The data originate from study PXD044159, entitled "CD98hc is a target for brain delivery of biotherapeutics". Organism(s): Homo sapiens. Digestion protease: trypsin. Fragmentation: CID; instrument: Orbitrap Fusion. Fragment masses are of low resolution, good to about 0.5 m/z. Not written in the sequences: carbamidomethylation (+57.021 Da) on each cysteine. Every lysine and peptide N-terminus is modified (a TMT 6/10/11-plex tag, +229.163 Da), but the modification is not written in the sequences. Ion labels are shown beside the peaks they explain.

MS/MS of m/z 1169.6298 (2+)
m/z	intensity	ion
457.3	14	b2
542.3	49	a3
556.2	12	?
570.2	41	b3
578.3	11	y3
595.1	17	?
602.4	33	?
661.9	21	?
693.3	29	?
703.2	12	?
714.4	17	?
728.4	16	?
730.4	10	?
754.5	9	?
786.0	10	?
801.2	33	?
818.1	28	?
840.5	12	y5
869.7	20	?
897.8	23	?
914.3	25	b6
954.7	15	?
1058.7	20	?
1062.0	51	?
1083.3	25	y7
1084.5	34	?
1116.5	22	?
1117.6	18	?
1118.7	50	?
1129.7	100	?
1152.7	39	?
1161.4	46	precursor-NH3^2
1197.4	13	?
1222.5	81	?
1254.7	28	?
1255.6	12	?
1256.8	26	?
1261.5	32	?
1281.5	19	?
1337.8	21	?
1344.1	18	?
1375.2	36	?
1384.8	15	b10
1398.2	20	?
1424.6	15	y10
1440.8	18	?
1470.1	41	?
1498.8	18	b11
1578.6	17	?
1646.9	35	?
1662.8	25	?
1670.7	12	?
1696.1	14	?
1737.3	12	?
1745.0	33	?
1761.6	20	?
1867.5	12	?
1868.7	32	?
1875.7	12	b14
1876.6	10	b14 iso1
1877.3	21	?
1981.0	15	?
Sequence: LNLVNMNNIENYVDSK (prob. 99%)
Mods: only the fixed ones
Calculated mass: 2337.2404 Da
Precursor error: +2.0 ppm
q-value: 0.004
Source protein: Fibroleukin (FGL2, Q14314)
Position in protein: 161-176
Observed mass: 2337.245 Da
Order not fixed by the main ion series: L1-N2, V4-M6, N7-I9, Y12-V13, S15-K16